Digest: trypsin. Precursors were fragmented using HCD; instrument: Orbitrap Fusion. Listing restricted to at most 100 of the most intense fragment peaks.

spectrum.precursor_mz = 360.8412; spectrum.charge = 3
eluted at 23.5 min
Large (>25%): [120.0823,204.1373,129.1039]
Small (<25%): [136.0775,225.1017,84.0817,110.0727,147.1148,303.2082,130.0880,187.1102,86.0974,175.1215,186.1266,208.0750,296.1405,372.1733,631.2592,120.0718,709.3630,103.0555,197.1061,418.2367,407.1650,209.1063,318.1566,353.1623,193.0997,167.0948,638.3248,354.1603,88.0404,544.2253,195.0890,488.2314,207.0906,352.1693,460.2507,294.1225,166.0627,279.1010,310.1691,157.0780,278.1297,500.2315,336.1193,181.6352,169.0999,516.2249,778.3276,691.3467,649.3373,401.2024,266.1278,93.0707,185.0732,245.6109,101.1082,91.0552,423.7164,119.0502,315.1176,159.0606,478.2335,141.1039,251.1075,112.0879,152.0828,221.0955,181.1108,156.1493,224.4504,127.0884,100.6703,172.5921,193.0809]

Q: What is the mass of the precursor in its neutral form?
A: 1079.502 Da, from (m/z − 1.00728) × 3.

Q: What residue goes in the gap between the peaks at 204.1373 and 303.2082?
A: It works out to 99.0709, which fits valine (V) (residue mass 99.0684).

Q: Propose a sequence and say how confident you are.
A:
#1 FSHAGYDVGK (confident, 99%)

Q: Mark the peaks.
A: 120.08 imm(F), 204.14 y2, 129.10 y1-H2O, 136.08 imm(Y), 225.10 internal SH, 84.08 imm(K-NH3), 110.07 imm(H), 147.11 y1, 303.21 y3, 130.09 y1-NH3, 187.11 y2-NH3, 186.13 y2-H2O, 296.14 internal SHA, 372.17 b3, 709.36 y7, 197.11 internal SH-CO, 418.24 y4, 407.17 internal AGYD, 209.11 internal HA, 353.16 internal SHAG, 193.10 internal GY-CO, 638.32 y6, 354.16 b3-H2O, 88.04 imm(D), 207.09 internal SH-H2O, 279.10 internal YD, 278.13 internal SHA-H2O, 500.23 b5, 778.33 b7, 691.35 y7-H2O, 266.13 internal HAG, 101.11 imm(K), 423.72 y8^2, 251.11 internal YD-CO, 221.10 internal GY, 181.11 internal HA-CO

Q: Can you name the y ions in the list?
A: y1, y2, y3, y4, y6, y7 and y8.